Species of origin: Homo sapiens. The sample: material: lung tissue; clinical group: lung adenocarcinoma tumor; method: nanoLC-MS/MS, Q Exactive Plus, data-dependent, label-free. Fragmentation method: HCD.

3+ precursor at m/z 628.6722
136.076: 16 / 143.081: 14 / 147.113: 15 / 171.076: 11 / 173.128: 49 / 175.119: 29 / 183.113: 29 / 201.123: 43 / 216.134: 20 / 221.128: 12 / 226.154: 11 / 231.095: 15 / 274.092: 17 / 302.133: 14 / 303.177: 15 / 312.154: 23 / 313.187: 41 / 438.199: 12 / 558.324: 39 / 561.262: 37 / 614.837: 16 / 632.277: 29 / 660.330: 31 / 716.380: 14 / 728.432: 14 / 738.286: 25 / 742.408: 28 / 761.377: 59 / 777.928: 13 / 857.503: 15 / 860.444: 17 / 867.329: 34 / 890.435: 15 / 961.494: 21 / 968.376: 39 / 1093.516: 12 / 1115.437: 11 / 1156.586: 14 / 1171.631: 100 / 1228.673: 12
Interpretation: VTEAPSKPITVTVEEQR
Certainty: 99%
Modified residues: none
Monoisotopic mass: 1883.0000 Da
Explained intensity: 61%
Bonds covered: 11 of 16
Protein's organism: Homo sapiens
Peak assignments: 175.119 y(1) +R | 303.177 y(2) +Q | 561.262 y(4) +EE | 660.330 y(5) +V | 761.377 y(6) +T | 860.444 y(7) +V | 961.494 y(8) +T | 1171.631 y(10) +PI | 742.408 y(13)++ +PSK | 777.928 y(14)++ +A | 201.123 b(2) +VT | 183.113 b(2)-H2O | 312.154 b(3)-H2O | 173.128 a(2) | 216.134 internal SK | 226.154 internal KP | 231.095 internal TE | 302.133 internal TEA | 313.187 internal PSK